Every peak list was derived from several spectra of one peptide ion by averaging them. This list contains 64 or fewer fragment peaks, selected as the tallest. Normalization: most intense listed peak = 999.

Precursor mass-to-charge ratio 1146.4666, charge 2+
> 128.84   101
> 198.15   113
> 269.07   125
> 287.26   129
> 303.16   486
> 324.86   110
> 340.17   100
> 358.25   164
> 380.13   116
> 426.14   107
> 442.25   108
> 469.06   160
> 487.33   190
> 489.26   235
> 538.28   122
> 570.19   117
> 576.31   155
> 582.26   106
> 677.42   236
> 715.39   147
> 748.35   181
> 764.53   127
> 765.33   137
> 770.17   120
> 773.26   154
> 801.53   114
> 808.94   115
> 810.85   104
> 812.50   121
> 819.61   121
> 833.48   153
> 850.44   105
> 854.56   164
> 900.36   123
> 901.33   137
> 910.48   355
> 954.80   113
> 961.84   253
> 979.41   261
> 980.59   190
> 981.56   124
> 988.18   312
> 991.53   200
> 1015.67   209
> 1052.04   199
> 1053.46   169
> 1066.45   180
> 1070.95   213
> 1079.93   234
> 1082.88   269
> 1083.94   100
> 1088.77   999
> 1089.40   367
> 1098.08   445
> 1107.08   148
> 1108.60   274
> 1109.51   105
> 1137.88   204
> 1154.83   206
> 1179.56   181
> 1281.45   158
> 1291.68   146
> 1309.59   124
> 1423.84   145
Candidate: AGSAAESS(ph)ENEAESQSTSADRK, 80%; else AGSAAES(ph)SENEAESQSTSADRK, 15%
Peak assignments under the best match:
- b3-H2O, 198.15
- b4-H2O, 269.07
- b4, 287.26
- y2, 303.16
- b5-H2O, 340.17
- b5, 358.25
- b6-H2O, 469.06
- b6, 487.33
- y4, 489.26
- y5, 576.31
- y6, 677.42
- y7, 764.53
- y16-H3PO4²⁺, 854.56
- y9, 979.41
- y9+i, 980.59
- y10, 1108.60
- y10+i, 1109.51
- y11, 1179.56

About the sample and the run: Biological source: Zea mays. Fragmentation by HCD. Expect fragment mass errors of up to 0.5 m/z.